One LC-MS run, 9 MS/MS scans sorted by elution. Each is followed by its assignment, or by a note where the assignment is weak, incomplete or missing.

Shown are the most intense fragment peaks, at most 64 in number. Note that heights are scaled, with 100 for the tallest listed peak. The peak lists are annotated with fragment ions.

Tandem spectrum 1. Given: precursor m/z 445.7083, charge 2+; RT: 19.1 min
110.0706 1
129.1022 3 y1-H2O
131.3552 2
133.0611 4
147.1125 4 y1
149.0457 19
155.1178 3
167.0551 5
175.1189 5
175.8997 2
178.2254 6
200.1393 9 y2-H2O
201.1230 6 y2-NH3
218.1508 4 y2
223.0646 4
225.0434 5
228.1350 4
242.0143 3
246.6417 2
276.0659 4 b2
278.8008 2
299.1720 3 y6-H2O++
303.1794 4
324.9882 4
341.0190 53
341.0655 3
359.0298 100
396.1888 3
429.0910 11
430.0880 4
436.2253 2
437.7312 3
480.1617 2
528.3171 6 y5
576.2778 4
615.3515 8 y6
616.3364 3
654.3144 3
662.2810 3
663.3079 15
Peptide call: DC(cam)SPVNAK
Reliability: likely
Measured neutral mass: 889.402 Da

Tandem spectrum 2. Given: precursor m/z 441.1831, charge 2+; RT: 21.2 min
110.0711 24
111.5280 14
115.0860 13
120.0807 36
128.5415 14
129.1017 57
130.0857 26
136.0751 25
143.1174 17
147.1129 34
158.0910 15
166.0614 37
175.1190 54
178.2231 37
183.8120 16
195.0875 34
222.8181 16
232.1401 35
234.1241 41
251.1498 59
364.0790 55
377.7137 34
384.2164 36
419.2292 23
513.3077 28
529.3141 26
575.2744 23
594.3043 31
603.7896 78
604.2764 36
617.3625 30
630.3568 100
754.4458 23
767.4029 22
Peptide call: no peptide assigned
Measured neutral mass: 880.352 Da

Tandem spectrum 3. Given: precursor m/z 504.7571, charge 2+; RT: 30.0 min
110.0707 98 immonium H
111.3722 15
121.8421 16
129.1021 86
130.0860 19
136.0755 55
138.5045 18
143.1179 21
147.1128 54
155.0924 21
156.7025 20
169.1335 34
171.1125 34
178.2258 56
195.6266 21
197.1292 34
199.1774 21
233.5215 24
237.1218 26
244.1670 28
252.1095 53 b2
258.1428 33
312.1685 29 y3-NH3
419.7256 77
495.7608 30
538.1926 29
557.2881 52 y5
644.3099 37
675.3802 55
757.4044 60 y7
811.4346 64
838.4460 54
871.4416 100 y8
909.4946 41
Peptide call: HNLSPMPGR
Reliability: probable
Modifications: none
Calculated monoisotopic mass: 1007.4971 Da
Backbone bonds with an ion: 3 of 8
Measured neutral mass: 1007.500 Da
Order not shown by the fragments: L3-S4, P5-R9

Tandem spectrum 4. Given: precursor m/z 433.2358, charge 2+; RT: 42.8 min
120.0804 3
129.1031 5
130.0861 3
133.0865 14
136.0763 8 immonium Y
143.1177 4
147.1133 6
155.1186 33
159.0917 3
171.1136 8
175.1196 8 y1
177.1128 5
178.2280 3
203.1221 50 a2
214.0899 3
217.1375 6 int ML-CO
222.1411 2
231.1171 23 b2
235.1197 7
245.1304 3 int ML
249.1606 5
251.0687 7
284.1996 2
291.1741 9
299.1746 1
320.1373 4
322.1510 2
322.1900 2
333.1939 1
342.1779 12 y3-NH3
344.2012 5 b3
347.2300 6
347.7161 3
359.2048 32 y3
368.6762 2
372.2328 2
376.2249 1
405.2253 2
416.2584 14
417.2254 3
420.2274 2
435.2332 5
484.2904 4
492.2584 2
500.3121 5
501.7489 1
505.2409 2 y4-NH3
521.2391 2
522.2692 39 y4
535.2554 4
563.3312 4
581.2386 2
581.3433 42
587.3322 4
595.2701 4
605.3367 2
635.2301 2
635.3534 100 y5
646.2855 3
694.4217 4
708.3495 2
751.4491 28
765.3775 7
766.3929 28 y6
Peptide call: VMLYPSR
Reliability: probable
Modifications: none
Calculated monoisotopic mass: 864.4528 Da
Backbone bonds with an ion: 5 of 6
Measured neutral mass: 864.457 Da
Order not shown by the fragments: P5-S6
Likely co-fragmented peptide: IGLPHSIK (2+), giving 147.1133 = y1; 171.1136 = b2; 284.1996 = b3; 347.2300 = y3; 484.2904 = y4; 581.3433 = y5; 751.4491 = y7

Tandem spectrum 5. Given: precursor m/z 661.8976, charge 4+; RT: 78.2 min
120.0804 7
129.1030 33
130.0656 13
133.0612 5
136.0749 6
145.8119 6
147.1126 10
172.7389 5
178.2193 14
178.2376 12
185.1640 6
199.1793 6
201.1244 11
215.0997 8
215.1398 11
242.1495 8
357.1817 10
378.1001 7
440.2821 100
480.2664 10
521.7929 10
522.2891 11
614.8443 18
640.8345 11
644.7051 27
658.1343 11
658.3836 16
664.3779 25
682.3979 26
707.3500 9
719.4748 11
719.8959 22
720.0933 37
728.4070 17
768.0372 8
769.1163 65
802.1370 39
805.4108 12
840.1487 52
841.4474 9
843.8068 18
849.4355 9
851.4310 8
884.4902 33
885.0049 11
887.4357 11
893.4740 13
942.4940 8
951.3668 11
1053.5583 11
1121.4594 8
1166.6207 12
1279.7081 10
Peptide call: no peptide assigned
Measured neutral mass: 2643.561 Da

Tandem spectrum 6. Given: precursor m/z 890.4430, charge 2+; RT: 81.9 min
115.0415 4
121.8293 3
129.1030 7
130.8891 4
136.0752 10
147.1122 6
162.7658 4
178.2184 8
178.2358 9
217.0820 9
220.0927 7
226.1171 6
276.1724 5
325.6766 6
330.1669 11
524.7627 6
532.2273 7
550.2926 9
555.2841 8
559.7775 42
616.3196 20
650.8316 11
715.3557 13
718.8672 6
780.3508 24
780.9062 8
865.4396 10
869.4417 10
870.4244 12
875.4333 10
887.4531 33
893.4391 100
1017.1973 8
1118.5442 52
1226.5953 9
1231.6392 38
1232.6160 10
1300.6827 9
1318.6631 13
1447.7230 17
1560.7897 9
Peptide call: no peptide assigned
Measured neutral mass: 1778.871 Da

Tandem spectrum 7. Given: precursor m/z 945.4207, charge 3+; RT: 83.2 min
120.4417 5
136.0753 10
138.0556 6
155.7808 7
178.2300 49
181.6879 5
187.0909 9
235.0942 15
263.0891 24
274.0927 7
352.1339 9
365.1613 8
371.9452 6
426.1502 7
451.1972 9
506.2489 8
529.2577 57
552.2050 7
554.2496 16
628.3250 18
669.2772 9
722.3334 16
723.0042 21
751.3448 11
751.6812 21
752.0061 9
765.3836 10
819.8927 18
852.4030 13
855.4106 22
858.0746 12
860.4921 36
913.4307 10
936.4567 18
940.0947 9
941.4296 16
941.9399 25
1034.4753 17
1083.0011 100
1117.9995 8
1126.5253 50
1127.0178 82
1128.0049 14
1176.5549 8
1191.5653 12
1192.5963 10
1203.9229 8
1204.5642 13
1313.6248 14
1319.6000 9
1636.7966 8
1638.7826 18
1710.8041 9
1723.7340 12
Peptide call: no reliable match
Measured neutral mass: 2833.240 Da

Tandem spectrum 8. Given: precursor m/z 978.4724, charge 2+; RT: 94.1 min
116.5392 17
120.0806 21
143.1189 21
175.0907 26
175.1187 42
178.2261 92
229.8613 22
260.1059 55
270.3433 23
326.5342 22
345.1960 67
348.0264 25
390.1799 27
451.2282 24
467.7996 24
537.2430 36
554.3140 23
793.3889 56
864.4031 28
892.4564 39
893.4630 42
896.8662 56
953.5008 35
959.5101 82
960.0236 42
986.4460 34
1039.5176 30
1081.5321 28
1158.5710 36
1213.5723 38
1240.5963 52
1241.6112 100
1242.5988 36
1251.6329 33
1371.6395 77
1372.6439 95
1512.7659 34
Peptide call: no reliable match
Measured neutral mass: 1954.930 Da

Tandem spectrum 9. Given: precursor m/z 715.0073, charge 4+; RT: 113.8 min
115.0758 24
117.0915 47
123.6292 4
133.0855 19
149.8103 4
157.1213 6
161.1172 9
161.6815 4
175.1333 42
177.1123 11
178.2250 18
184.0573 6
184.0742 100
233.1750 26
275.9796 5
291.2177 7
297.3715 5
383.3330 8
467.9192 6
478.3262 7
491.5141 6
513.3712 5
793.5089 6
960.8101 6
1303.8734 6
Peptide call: none found
Measured neutral mass: 2856.000 Da

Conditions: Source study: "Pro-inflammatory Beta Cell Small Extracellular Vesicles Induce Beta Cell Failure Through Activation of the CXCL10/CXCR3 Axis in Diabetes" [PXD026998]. Organism(s): Mus musculus. Experimental condition: strain: MIN6; material: small extracellular vesicles from beta cells. Proteins were proteolysed with trypsin. The fragmentation method was HCD, and the measurements were made on Orbitrap Fusion Lumos.